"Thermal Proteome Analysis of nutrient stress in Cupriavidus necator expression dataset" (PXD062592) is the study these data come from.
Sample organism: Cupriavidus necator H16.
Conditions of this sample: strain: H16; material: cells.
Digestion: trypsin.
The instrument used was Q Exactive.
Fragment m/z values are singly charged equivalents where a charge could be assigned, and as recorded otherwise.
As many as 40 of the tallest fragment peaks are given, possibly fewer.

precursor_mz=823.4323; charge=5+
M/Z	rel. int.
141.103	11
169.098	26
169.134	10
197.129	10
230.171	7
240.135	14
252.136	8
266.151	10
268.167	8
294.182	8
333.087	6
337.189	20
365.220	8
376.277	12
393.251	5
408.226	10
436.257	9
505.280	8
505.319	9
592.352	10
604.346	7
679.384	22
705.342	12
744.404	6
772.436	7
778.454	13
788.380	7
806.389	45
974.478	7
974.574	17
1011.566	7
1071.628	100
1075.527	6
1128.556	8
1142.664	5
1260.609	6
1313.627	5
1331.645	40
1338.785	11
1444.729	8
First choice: [+229.1629]-DSSWTPATANALC[+57.0215]DGALAPAAPAPAPAPVAPPVVSSEK[+229.1629] (prob. 90%)
Molecular formula: C177[13C]8H292N44[15N]2O57S
Calculated mass: 4112.1294 Da
Bonds covered: 16 of 37
Protein match: OmpA family protein (H16_A0788, Q0KDI6)
Species: Cupriavidus necator
Peak annotations: 376.277 [y1], 505.319 [y2], 592.352 [y3], 679.384 [y4], 778.454 [y5], 974.574 [y7], 1071.628 [y8], 1142.664 [y9], 1338.785 [y11], 705.342 [b4], 806.389 [b5], 974.478 [b7], 1075.527 [b8], 1260.609 [b10], 1331.645 [b11], 1444.729 [b12], 788.380 [b5-H2O], 1128.556 [b9-H2O], 1313.627 [b11-H2O], 141.103 [int(PA-CO)], 169.098 [int(PA)], 169.134 [int(PV-CO)], 197.129 [int(PV)], 240.135 [int(APA)], 266.151 [int(PAP)], 268.167 [int(APV)], 294.182 [int(PPV)], 333.087 [int(C[+57.0215]DG)], 337.189 [int(PAAP)], 365.220 [int(PAPV)], 393.251 [int(PPVV)], 408.226 [int(PAAPA)], 436.257 [int(PAPVA)], 505.280 [int(PAAPAP)], 230.171 [intact tag]